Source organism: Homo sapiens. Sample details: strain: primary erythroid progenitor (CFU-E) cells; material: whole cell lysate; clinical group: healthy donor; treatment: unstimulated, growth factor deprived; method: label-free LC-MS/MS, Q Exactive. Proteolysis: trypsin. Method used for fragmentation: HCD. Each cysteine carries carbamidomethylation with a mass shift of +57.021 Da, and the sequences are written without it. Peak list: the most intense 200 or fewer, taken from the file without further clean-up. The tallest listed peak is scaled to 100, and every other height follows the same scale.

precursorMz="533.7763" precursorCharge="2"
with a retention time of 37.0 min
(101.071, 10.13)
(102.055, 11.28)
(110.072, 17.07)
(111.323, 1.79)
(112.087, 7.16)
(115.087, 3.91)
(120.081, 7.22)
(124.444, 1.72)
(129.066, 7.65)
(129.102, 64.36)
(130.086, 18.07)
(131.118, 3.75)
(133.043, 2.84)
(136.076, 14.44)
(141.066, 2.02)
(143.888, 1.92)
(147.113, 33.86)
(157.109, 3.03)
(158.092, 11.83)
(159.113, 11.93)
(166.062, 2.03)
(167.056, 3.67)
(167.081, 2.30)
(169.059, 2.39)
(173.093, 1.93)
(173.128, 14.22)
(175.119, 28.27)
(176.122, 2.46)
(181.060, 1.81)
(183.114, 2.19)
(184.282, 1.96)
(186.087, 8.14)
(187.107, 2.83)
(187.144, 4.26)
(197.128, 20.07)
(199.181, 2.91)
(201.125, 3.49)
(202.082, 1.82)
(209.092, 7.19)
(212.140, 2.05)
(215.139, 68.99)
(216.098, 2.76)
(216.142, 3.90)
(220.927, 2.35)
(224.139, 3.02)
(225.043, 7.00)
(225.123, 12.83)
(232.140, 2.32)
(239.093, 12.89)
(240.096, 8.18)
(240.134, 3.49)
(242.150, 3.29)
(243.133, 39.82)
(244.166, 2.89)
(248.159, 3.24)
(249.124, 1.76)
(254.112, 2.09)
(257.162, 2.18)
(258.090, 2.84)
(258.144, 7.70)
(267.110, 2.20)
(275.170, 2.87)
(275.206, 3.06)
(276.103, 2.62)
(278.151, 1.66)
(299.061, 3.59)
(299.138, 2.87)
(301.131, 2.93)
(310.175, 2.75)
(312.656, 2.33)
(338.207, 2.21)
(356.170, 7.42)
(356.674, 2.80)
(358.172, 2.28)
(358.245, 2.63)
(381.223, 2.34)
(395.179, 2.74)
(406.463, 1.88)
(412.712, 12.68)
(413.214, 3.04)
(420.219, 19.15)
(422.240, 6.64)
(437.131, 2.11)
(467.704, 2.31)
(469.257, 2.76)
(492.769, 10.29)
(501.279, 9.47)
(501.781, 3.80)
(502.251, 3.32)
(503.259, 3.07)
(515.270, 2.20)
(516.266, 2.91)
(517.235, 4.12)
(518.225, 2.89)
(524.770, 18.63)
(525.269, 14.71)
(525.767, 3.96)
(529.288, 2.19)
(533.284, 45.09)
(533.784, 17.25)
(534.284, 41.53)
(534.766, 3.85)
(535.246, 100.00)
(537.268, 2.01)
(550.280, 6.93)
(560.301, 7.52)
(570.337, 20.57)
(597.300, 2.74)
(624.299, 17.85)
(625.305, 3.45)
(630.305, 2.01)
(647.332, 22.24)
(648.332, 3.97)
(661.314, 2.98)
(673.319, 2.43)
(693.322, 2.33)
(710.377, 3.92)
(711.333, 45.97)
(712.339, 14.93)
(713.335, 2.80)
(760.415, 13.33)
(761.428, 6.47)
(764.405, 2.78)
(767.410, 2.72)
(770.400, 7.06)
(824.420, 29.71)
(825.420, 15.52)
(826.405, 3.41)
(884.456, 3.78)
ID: ELLSSDM[+15.9949]KK (prob. 99%)
Molecular formula: C44H79N11O17S
Theoretical neutral mass: 1065.5376 Da
Precursor mass error: +0.4 ppm
Bond coverage: 8 of 8
Organism: Homo sapiens
Residues the ladder does not order: none
Assigned peaks: a_1 (102.055), y_1-H2O (129.102), y_1-NH3 (130.086), y_1 (147.113), a_2 (215.139), a_2 M+1 (216.142), b_2-H2O (225.123), b_2 (243.133), y_2 (275.206), y_5^2+ (312.656), b_3-H2O (338.207), y_6^2+ (356.170), y_6^2+ M+1 (356.674), y_3-CH4SO (358.245), y_7^2+ (412.712), y_7^2+ M+1 (413.214), y_3 (422.240), int(SSDM[+15.9949]) (437.131), y_8^2+ (469.257), parent-H2O^2+ (524.770), parent-H2O^2+ M+1 (525.269), parent-H2O^2+ M+2 (525.767), y_4 (537.268), y_5-CH4SO (560.301), y_5 (624.299), y_5 M+1 (625.305), y_6-CH4SO (647.332), y_6-CH4SO M+1 (648.332), y_6-H2O (693.322), y_6 (711.333), y_6 M+1 (712.339), y_7-CH4SO (760.415), y_7 (824.420), y_7 M+1 (825.420)